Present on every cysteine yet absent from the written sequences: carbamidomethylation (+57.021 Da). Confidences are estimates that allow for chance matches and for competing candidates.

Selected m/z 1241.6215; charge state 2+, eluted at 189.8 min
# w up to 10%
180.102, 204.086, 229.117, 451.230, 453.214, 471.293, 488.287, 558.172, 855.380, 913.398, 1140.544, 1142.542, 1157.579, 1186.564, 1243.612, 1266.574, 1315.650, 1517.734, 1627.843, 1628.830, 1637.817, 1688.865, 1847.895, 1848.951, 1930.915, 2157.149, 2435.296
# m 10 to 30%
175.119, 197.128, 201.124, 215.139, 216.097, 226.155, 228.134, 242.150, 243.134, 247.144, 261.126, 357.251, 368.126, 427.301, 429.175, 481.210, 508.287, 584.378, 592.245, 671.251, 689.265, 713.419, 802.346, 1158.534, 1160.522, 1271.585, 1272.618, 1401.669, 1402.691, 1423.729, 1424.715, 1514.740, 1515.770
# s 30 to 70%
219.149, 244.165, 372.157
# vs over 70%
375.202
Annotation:
y2 +PK 244.165
y3 +L 357.251
y4 +N 471.293
y5 +L 584.378
y6 +E 713.419
y11 1272.618
y12 +E 1401.669
y13 +L 1514.740
y14 +L 1627.843
b2 +FV 247.144
b3 +Q 375.202
b4 +I 488.287
y2-H2O 226.155
a2 219.149
M[+15.9949]GY internal 368.126
IM[+15.9949]GY internal 481.210
Suggested sequence: FVQIM[+15.9949]GYLLEDDDTLELNLPK
Estimated confidence: 99%
Runners-up: none
Mods: oxidation on M5 | Elemental formula: C112H176N24O37S | Share of listed intensity explained: 42% | Residues whose order the peaks leave open: F1-V2, M5-Y7, D11-L15, P20-K21

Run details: The sample derives from Schistosoma mansoni. Recorded for this sample: material: male head; time: adult, 45 days after mouse infection; sex: male. Peptides were produced with trypsin as the protease.